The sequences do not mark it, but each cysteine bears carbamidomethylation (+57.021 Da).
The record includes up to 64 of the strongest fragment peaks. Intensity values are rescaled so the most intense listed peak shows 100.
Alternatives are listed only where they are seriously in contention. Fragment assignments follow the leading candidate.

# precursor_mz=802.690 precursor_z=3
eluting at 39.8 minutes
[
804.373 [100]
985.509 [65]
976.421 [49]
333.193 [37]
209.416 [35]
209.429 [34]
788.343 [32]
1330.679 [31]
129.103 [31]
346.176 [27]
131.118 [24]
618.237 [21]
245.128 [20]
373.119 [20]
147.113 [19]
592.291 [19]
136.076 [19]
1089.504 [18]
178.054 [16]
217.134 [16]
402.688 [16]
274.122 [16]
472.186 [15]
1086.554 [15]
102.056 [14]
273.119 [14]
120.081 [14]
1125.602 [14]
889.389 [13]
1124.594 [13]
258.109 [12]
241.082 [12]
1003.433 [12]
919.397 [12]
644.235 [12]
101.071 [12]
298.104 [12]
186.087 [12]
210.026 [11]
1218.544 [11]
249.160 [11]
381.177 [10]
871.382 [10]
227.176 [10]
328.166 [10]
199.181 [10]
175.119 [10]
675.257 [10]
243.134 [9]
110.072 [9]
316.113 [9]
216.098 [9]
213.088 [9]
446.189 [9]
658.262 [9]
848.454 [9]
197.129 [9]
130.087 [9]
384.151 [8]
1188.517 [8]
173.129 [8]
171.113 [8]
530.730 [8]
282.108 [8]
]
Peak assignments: 147.113 = y1, 333.193 = y2, 592.291 = y4, 804.373 = y6, 402.688 = y6^2, 919.397 = y7, 976.421 = y8, 1089.504 = y9, 1218.544 = y10, 446.189 = b4, 618.237 = b6, 675.257 = b7, 788.343 = b8, 889.389 = b9, 1003.433 = b10, 530.730 = b11^2, 1188.517 = b12, 129.103 = y1-H2O, 130.087 = y1-NH3, 871.382 = b9-H2O, 273.119 = int TNG, 373.119 = int PDC, 472.186 = int PDCV, 658.262 = int PDCVW, 101.071 = Imm-Q, 102.056 = Imm-E
Likeliest peptide: KDSDGDGLTNGQELGDPDCVWK (85%); or KDSDGDGITNGQELGDPDCVWK (15%)
The sequence fits with Ile and with Leu.
Modifications: only the fixed ones
Elemental formula: C99H152N28O40S
Theoretical neutral mass: 2405.0441 Da
Explained intensity: 47%
Measured neutral mass: 2405.048 Da
Order not fixed by the main ion series: K1-D4, G5-D6, P17-D18, C19-V20

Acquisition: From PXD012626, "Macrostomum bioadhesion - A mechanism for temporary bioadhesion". Derived from Macrostomum lignano. Sample details: strain: DV1; material: tail tissue; extract: deglycosylated. The sample was digested using trypsin. Spectra from Q Exactive, fragmentation method HCD.